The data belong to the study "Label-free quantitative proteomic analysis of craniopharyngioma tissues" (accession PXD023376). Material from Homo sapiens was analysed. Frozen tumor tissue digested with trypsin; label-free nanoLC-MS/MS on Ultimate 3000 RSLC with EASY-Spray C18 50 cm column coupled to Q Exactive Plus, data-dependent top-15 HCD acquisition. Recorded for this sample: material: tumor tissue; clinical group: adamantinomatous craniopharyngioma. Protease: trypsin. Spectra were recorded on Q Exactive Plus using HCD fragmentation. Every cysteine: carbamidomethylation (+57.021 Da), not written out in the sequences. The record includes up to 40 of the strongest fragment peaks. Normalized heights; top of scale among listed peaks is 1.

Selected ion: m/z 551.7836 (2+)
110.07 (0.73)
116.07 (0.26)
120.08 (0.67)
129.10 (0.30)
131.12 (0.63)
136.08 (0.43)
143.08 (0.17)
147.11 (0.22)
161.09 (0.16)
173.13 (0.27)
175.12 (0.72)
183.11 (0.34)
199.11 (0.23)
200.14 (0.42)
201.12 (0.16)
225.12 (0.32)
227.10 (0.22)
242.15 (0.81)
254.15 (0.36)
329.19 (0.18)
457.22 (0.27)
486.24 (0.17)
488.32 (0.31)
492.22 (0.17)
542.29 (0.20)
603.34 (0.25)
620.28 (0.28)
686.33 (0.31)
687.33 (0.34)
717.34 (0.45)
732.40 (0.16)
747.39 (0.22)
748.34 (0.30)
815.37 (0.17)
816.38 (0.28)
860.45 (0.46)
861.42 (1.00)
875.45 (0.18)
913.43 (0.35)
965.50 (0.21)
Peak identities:
| m/z | ion |
|---|---|
| 175.12 | y1 |
| 492.22 | y4 |
| 620.28 | y5 |
| 748.34 | y6 |
| 861.42 | y7 |
| 242.15 | b2 |
| 486.24 | y8-H2O(2+) |
| 225.12 | b2-NH3 |
Top candidate: IQLQQMGER
P(correct): 90%
Not ruled out: none in contention
Modified residues: none
Molecular formula: C45H79N15O15S
Theoretical neutral mass: 1101.5601 Da
Precursor mass error: -6.7 ppm
Explained intensity: 28%
Organism: Homo sapiens